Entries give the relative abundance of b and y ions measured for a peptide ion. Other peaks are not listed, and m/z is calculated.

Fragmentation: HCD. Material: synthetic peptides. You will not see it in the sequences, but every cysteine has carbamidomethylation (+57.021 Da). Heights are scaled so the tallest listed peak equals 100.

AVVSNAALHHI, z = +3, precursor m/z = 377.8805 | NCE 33
- 132.102: 16 <y1>
- 171.113: 46 <b2>
- 260.156: 3 <y4++>
- 269.161: 100 <y2>
- 295.674: 2 <y5++>
- 331.193: 7 <y6++>
- 388.214: 21 <y7++>
- 406.220: 55 <y3>
- 431.730: 7 <y8++>
- 432.240: 4 <b9++>
- 519.304: 23 <y4>
- 530.799: 2 <y10++>
- 590.341: 29 <y5>
- 661.378: 26 <y6>
- 775.421: 15 <y7>
- 862.453: 24 <y8>
- 863.473: 9 <b9>

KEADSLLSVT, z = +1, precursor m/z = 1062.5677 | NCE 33
- 120.066: 1 <y1>
- 219.134: 2 <y2>
- 258.145: 30 <b2>
- 306.166: 2 <y3>
- 329.182: 27 <b3>
- 419.250: 2 <y4>
- 444.209: 74 <b4>
- 531.241: 32 <b5>
- 644.325: 100 <b6>
- 757.409: 96 <b7>
- 844.441: 49 <b8>
- 943.509: 46 <b9>

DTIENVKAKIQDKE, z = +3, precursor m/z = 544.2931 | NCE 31
- 148.060: 51 <y1>
- 217.082: 36 <b2>
- 276.155: 15 <y2>
- 316.666: 2 <y5++>
- 330.166: 4 <b3>
- 380.714: 2 <y6++>
- 391.182: 9 <y3>
- 416.232: 4 <y7++>
- 480.280: 11 <y8++>
- 500.277: 5 <b9++>
- 519.241: 4 <y4>
- 529.814: 7 <y9++>
- 586.835: 33 <y10++>
- 632.325: 7 <y5>
- 651.357: 98 <y11++>
- 678.362: 5 <b12++>
- 707.899: 100 <y12++>
- 742.409: 7 <b13++>
- 758.422: 4 <y13++>
- 760.420: 4 <y6>
- 831.457: 11 <y7>
- 959.552: 7 <y8>
- 1172.663: 2 <y10>

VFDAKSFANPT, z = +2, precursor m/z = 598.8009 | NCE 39
- 120.066: 2 <y1>
- 217.118: 100 <y2>
- 247.144: 9 <b2>
- 331.161: 2 <y3>
- 362.171: 19 <b3>
- 402.198: 2 <y4>
- 433.208: 5 <b4>
- 549.267: 4 <y5>
- 561.303: 2 <b5>
- 648.335: 4 <b6>
- 795.404: 1 <b7>
- 866.441: 3 <b8>